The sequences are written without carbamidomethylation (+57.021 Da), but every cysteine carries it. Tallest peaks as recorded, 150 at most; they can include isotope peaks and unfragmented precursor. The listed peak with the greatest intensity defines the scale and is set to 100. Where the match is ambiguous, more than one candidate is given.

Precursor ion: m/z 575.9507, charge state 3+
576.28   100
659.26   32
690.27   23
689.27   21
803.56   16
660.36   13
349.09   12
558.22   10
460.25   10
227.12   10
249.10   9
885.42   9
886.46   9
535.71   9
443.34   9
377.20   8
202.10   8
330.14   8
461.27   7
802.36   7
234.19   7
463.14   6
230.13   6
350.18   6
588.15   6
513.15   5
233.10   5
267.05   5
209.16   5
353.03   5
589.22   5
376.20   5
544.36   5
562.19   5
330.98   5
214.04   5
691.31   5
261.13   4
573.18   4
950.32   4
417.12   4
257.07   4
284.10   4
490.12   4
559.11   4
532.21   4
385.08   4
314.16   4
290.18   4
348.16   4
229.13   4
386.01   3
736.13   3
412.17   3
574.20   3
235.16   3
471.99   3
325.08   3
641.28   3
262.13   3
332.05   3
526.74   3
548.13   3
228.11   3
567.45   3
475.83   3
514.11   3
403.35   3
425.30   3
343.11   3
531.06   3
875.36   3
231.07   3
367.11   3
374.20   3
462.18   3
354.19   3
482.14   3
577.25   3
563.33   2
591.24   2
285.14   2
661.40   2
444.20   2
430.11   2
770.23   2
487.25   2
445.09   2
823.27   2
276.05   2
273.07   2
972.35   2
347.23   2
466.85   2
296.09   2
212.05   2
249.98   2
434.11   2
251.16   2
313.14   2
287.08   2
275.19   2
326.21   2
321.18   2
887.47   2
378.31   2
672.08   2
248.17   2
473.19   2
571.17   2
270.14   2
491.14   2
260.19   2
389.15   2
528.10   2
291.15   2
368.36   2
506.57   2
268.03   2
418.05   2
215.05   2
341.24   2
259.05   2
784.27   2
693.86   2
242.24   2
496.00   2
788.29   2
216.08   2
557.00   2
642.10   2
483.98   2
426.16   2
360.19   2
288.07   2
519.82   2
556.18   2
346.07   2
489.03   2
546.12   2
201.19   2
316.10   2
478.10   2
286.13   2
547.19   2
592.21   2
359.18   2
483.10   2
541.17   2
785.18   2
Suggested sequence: TM[+15.9949]QLTYSPEPGETKK, probability 0.50; else TM[+15.9949]QITYSPEPGETKK, probability 0.50
Measured neutral mass: 1724.830 Da
Peaks accounted for (best match): 275.19 -> y2 +KK | 376.20 -> y3 +T | 562.19 -> y5 +GE | 659.26 -> y6 +P | 885.42 -> y8 +PE | 443.34 -> y8²⁺ | 249.10 -> b2 +TM[+15.9949] | 377.20 -> b3 +Q | 490.12 -> b4 +L | 591.24 -> b5 +T | 349.09 -> a3 | 378.31 -> b3 M+1 | 660.36 -> y6 M+1

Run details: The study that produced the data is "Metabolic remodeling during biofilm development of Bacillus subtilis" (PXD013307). The sample is from Bacillus subtilis subsp. subtilis NCIB 3610 = ATCC 6051 = DSM 10. Recorded for this sample: strain: NCIB 3610; material: pellicle biofilm cells; time: 28 h. Protein digestion was performed with trypsin. Ion dissociation was performed by HCD. Fragment tolerance: 0.5 m/z.